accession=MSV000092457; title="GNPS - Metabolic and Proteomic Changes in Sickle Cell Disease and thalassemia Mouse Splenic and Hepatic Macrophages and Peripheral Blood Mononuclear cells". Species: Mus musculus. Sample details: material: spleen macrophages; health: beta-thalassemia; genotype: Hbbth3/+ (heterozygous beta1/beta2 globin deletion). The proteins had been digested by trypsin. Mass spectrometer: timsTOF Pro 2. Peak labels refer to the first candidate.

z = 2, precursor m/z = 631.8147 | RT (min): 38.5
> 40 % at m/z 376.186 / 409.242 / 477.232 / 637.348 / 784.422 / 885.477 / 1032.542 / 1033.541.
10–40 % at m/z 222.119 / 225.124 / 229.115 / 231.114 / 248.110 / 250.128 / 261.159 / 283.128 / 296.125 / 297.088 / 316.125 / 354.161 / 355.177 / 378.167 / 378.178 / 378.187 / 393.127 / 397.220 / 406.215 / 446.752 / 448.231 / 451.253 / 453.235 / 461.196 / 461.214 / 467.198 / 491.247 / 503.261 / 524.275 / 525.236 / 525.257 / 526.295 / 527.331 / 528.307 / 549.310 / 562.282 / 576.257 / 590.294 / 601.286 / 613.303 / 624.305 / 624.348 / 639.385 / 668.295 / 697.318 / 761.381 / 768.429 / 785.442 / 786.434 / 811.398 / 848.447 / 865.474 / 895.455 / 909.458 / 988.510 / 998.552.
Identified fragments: 409.24 -> y3 +YVK; 524.28 -> y4 +D; 637.35 -> y5 +L; 784.42 -> y6 +F; 885.48 -> y7 +T; 1032.54 -> y8 +F; 378.17 -> b3 +TEF; 461.20 -> b4-H2O; 376.19 -> int FLD; 477.23 -> int TFLD; 525.24 -> int EFTF; 1033.54 -> y8 M+1
Potential peptides:
- TEFTFLDYVK [very strong]
Chemical formula: C61H87N11O18
Monoisotopic mass: 1261.6231 Da
Mass error: -6.5 ppm
Cleavages seen: 6 of 9
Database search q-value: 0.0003
Taxon: Mus musculus
Neutral mass: 1261.615 Da
Residues whose order the peaks leave open: T1-E2, Y8-K10